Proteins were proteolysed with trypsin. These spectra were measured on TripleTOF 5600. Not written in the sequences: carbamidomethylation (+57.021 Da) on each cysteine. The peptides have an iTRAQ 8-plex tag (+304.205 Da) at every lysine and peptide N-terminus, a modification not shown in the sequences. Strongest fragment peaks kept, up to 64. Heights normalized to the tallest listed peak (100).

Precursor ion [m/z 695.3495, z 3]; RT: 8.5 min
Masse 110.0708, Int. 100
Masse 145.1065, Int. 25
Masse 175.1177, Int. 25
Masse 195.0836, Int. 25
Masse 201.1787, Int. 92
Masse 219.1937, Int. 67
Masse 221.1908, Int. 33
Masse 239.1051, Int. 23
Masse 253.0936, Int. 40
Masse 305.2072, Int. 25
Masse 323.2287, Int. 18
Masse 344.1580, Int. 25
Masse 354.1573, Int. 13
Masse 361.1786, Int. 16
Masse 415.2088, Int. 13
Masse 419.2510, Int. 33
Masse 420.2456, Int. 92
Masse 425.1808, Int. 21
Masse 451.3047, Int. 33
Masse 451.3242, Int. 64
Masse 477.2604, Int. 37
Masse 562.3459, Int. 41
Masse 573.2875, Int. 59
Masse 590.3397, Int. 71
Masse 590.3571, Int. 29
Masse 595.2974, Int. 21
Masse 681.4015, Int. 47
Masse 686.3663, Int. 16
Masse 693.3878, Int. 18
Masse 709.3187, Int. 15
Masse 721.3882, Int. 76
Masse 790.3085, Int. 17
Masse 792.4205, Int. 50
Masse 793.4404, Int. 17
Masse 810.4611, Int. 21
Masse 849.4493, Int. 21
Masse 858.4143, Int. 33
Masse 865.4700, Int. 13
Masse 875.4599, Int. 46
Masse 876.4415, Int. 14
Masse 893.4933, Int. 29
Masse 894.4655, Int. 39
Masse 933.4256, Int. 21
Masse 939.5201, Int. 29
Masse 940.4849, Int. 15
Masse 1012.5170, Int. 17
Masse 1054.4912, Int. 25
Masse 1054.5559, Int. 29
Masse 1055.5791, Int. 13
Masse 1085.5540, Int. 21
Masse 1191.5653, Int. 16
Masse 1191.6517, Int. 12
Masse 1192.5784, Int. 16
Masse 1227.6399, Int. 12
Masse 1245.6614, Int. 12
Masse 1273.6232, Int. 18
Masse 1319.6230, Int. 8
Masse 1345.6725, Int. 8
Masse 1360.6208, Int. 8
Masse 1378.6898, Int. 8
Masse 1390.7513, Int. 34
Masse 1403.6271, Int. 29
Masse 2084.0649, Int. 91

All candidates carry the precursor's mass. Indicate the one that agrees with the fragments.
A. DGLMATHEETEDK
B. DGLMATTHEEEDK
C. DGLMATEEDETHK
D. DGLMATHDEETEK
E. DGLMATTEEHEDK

D
Matched b and y ions by option: 7 for A, 7 for B, 7 for C, 11 for D and 7 for E.

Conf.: secure
Explained peaks:
H immonium	110.0708
b1	420.2456
b4	721.3882
b3	590.3397
y1	451.3242
b8^2+	573.2875
b5	792.4205
y3	681.4015
b6-H2O	875.4599
a3	562.3459
b2	477.2604
b10	1403.6271
int ATHD	425.1808
y4	810.4611
a4	693.3878
b7-H2O	1012.5170
y7	1191.5653
y7 iso1	1192.5784
y9-H2O	1345.6725